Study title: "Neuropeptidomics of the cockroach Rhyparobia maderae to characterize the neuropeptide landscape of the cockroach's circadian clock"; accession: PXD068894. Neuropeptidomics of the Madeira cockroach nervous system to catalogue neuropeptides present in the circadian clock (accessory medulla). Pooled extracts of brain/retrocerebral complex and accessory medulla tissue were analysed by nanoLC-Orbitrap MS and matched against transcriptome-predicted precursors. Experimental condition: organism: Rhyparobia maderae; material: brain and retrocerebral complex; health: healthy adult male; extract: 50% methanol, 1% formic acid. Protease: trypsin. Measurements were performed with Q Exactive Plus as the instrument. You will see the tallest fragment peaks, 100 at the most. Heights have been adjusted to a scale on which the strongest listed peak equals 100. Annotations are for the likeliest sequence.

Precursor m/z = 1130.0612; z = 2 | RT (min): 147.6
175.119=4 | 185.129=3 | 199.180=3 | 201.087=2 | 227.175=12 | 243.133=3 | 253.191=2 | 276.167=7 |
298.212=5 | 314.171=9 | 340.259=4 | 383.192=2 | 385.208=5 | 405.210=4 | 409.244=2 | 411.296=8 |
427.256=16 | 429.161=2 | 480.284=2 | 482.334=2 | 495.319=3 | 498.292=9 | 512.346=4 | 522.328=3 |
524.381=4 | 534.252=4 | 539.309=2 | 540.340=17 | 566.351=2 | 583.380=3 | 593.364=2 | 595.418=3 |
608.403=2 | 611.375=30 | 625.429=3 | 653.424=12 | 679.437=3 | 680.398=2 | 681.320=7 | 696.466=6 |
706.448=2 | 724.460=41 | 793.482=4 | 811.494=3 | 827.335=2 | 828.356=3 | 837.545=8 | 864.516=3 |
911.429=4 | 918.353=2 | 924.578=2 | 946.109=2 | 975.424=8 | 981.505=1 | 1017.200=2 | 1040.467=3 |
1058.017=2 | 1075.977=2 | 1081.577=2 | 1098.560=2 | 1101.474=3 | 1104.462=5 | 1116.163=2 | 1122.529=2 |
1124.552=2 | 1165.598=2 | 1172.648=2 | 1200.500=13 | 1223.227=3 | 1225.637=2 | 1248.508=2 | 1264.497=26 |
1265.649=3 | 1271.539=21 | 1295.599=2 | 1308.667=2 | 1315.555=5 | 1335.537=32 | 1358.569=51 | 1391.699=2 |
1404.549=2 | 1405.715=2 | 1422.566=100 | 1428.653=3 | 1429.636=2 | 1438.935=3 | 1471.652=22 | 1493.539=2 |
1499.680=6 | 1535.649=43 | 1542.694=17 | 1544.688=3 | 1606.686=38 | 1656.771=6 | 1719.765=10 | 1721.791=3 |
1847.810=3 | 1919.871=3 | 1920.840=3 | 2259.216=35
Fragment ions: 175.119: y1; 276.167: y2; 405.210: y3; 534.252: y4; 681.320: y5; 828.356: y6; 975.424: y7; 1104.462: y8; 1264.497: y9; 1335.537: y10; 1422.566: y11; 1535.649: y12; 1606.686: y13; 1719.765: y14; 227.175: b2; 340.259: b3; 411.296: b4; 540.340: b5; 653.424: b6; 724.460: b7; 837.545: b8; 924.578: b9; 911.429: y7-64; 1040.467: y8-64; 1200.500: y9-64; 1271.539: y10-64; 1358.569: y11-64; 1404.549: y11-18; 1471.652: y12-64; 1542.694: y13-64; 522.328: b5-18; 706.448: b7-18; 199.180: a2; 512.346: a5; 625.429: a6; 696.466: a7; 185.129: int(IA); 201.087: int(AE); 243.133: int(EL); 298.212: int(LIA); 314.171: int(IAE); 385.208: int(AELA); 427.256: int(LIAE)
Putative IDs:
1. LLIAELAISAC[Carbamidomethyl]EFM[Oxidation]FEETR (confidence 0.99)
Modified residues: carbamidomethylation on C11 and oxidation on M14 | Molecular formula: C100H159N23O32S2 | Theoretical neutral mass: 2258.0963 Da | Error: +5.1 ppm | Share of listed intensity explained: 74% | Cleavages seen: 17 of 18 | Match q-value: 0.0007 | Measured neutral mass: 2258.108 Da | Residues the ladder does not order: none